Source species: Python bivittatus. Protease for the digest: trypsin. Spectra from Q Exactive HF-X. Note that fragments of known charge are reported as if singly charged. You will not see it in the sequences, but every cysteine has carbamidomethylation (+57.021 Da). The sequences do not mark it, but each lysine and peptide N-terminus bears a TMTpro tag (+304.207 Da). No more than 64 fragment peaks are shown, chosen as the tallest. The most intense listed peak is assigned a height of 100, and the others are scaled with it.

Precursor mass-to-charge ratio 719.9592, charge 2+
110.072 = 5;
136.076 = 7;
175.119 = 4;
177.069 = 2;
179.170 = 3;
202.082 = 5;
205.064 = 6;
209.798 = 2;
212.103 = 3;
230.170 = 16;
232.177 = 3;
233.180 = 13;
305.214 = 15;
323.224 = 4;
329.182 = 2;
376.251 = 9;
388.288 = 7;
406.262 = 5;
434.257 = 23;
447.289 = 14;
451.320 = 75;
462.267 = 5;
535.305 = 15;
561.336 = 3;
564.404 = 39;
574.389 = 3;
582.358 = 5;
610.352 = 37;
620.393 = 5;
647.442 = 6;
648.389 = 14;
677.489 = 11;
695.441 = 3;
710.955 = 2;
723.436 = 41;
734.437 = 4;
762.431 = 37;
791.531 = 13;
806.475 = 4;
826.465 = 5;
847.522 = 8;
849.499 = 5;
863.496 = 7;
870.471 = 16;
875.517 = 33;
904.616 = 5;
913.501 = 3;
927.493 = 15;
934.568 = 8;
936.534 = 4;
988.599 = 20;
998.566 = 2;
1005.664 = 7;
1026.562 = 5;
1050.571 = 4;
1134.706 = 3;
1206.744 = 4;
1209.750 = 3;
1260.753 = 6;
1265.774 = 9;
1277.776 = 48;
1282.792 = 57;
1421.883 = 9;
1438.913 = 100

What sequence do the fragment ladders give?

The precursor at m/z 719.9592, charge 2+, has a neutral mass of 1437.904 Da.

y ladder, read from the C-terminal end, beginning with water plus a proton (19.018):
y1 451.320: +432.302 = K(+304.21)
y2 564.404: +113.084 = L/I
y3 677.489: +113.085 = L/I
y4 791.531: +114.042 = N
y5 904.616: +113.085 = L/I
y6 1005.664: +101.048 = T
Spacing between the final y ion and MH+: 433.25 = possibly E, after taking off the terminal +304.21

b ions read from the N-terminal end; the starting point is a proton (1.007):
b1 434.257: +433.250 = possibly E, after taking off the terminal +304.21
b2 535.305: +101.048 = T
b3 648.389: +113.084 = L/I
b4 762.431: +114.042 = N
b5 875.517: +113.086 = L/I
b6 988.599: +113.082 = L/I
Difference between MH+ less water and the last b ion: 432.30 = K(+304.21)

The steps fix [433.250]TLNLLK, where a mass stands for residues that they leave open. Leu and Ile weigh the same, so both are written L.

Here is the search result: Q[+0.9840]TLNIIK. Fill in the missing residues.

[+304.2071]-Q[+0.9840] weighs 433.250, for the gap of 433.250.
Its calculated mass is 1437.905 Da, and the precursor gives 1437.904.

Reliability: very high, 99%
Ion assignments:
ion	m/z
y1	451.320
y2	564.404
y3	677.489
y4	791.531
y5	904.616
y6	1005.664
b1	434.257
b2	535.305
b3	648.389
b4	762.431
b5	875.517
b6	988.599
a1	406.262
a3	620.393
a4	734.437
a5	847.522
prec-H2O²⁺	710.955
prec	1438.913
internal TLN	329.182
cleaved tag	305.214